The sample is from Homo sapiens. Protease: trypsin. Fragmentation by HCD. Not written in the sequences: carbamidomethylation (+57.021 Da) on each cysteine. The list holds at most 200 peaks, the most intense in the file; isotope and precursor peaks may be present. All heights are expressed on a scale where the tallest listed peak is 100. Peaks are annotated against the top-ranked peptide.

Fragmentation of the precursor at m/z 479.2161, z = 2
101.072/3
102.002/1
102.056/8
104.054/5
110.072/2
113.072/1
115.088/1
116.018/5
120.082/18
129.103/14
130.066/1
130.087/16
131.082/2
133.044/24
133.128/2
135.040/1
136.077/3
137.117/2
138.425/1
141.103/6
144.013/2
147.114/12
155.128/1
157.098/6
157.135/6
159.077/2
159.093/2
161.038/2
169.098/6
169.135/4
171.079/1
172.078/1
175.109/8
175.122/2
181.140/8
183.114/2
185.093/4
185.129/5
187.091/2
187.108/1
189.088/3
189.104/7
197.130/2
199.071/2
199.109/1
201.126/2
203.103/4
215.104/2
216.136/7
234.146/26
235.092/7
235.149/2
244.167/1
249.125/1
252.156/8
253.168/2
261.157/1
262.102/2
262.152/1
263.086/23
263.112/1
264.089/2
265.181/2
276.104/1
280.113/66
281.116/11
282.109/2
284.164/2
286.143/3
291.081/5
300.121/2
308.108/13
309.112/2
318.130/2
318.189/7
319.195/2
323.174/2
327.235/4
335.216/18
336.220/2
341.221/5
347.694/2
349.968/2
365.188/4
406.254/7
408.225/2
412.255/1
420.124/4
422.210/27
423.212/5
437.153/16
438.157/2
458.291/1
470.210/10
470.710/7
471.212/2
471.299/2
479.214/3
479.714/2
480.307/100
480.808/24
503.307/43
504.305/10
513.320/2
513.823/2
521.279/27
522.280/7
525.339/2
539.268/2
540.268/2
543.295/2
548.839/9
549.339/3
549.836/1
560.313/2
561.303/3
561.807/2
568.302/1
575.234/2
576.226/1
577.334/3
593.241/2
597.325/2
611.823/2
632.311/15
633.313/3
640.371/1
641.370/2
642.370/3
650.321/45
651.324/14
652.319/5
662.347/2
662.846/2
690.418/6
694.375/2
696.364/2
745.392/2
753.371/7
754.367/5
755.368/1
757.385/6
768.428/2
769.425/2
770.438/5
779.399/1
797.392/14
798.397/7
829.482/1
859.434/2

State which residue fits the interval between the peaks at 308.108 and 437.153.
gap=129.045; residue=glutamate (E); residue mass=129.043

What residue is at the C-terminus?
Residue: lysine (K).

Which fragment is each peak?
147.114 -> y1 +K | 234.146 -> y2 +S | 365.188 -> y3 +M | 422.210 -> y4 +G | 521.279 -> y5 +V | 650.321 -> y6 +E | 797.392 -> y7 +F | 308.108 -> b2 +CF | 437.153 -> b3 +E | 593.241 -> b5 +VG | 129.103 -> y1-H2O | 130.087 -> y1-NH3 | 216.136 -> y2-H2O | 632.311 -> y6-H2O | 575.234 -> b5-H2O | 133.044 -> a1 | 280.113 -> a2 | 470.210 -> prec-H2O++ | 479.214 -> prec++ | 157.098 -> internal VG | 276.104 -> internal GMS | 286.143 -> internal EVG | 102.056 -> E immonium | 104.054 -> M immonium | 120.082 -> F immonium | 235.149 -> y2 iso1 | 281.116 -> a2 iso1 | 309.112 -> b2 iso1 | 423.212 -> y4 iso1 | 438.157 -> b3 iso1 | 470.710 -> prec-H2O++ iso1 | 471.212 -> prec-H2O++ iso2 | 479.714 -> prec++ iso1 | 522.280 -> y5 iso1 | 633.313 -> y6-H2O iso1 | 651.324 -> y6 iso1 | 798.397 -> y7 iso1

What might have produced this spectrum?
CFEVGMSK
Confidence: high, 99%
Not ruled out: none close

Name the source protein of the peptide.
Retinoic acid receptor beta (RARB, P10826), residues 148 to 155 (other genes whose proteins hold it: 2).

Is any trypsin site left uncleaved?
Count: 0.

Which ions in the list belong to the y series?
y1, y2, y3, y4, y5, y6 and y7.

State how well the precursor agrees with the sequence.
Taking 479.2121 as the calculated m/z, the error equals +8.4 ppm.